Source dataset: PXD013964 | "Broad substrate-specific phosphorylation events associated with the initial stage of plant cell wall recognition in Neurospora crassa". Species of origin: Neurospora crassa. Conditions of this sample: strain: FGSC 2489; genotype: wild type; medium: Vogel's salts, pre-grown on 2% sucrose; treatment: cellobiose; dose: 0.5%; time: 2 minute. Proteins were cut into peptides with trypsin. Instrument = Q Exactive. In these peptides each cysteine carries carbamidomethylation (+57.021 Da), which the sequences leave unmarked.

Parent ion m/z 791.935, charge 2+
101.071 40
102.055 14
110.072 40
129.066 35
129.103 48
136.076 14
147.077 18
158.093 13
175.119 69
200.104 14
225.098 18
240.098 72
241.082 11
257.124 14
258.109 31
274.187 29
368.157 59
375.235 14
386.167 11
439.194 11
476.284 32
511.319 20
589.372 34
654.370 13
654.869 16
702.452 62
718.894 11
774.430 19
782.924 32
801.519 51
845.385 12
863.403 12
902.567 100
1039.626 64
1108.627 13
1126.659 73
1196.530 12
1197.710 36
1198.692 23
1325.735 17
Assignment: EQQASHTVLLTSLR
Reliability: 99%
Intensity explained: 76%
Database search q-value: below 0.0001
Protein: Protein phosphatase PP2A regulatory subunit A (NCU00488, A7UVV2)
Residues: 239-252
Taxon: Neurospora crassa
Neutral mass: 1581.855 Da
Order not fixed by the main ion series: E1-Q2, S12-L13
What each peak is: y8 (902.567), y10 (1126.659), b2-H2O (240.098), y1 (175.119), y9 (1039.626), y6 (702.452), b3-H2O (368.157), y7 (801.519), Imm-Q (101.071), Imm-H (110.072), y5 (589.372), y4 (476.284), parent-H2O(2+) (782.924), b2 (258.109), int. SH (225.098), y12-NH3(2+) (654.869), int. QQ (257.124), int. QA (200.104), y3 (375.235), a1 (102.055), y1-NH3 (158.093), y12-H2O(2+) (654.370), b8-H2O (863.403), y13-NH3(2+) (718.894), b4-H2O (439.194), b3 (386.167), b2-NH3 (241.082)